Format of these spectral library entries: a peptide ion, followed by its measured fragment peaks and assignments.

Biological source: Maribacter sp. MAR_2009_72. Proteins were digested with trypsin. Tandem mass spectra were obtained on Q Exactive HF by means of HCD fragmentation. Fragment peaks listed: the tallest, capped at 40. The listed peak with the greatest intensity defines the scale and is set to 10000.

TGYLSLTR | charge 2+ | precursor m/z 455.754
70.0655   1409 / 72.0812   4041 / 74.0603   1919 (a1+) /
84.0448   396 / 84.0810   992 / 86.0968   4470 (Imm-L/I) /
102.0550   331 / 110.0714   1198 / 120.0807   1223 /
129.1021   1875 / 130.0863   711 / 131.0817   920 (a2+) /
136.0636   481 / 136.0755   10000 (Imm-Y) / 143.1175   3271 /
147.1126   1158 / 156.0775   418 / 159.0767   1764 (b2+) /
171.1125   1509 / 173.1283   859 (LS-CO internal) / 175.1184   922 (y1+) /
193.0979   459 / 201.1229   470 (LS internal) / 213.3850   415 /
244.1654   550 / 249.1597   1042 (YL-CO internal) / 259.1407   334 (y2-NH3+) /
276.1666   483 (y2+) / 277.1203   432 / 277.1539   346 (YL internal) /
322.1375   1320 (b3+) / 343.2337   1558 / 389.2518   556 (y3+) /
476.2824   5146 (y4+) / 571.3583   297 (y5-H2O+) / 589.3658   3545 (y5+) /
641.3959   1639 / 740.4649   728 / 752.4324   970 (y6+) /
809.4429   304 (y7+)
Chance of being right: 0.99

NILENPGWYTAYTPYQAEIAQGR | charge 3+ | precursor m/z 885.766
187.1077   891 / 200.1394   3218 (a2+) / 228.1342   2079 (b2+) /
233.1284   1495 (PY-CO internal) / 261.1235   1239 (PY internal) / 283.1443   1731 /
304.1593   3320 / 311.1388   1274 / 341.2161   1143 (b3+) /
360.1998   675 (y3+) / 380.1600   1787 / 389.1807   944 (PYQ internal) /
398.1710   1014 / 431.2365   1393 (y4+) / 470.2608   629 (b4+) /
544.3233   1068 (y5+) / 566.7902   1146 (y10++) / 617.3136   679 (y11++) /
673.3622   1301 (y6+) / 714.3279   836 / 718.3721   1044 /
744.4000   2603 (y7+) / 778.3752   1560 / 831.4543   677 /
872.4570   1727 (y8+) / 939.4230   1136 / 989.5250   3083 /
1035.5210   1121 (y9+) / 1054.4504   1416 / 1102.6113   797 /
1132.5739   8330 (y10+) / 1159.6312   1113 / 1167.5353   1338 /
1233.6237   1818 (y11+) / 1274.6592   4653 / 1330.5991   873 /
1396.6844   1123 (y12+) / 1427.6514   10000 / 1460.7532   1080 /
1467.7104   696 (y13+)
Chance of being right: 0.99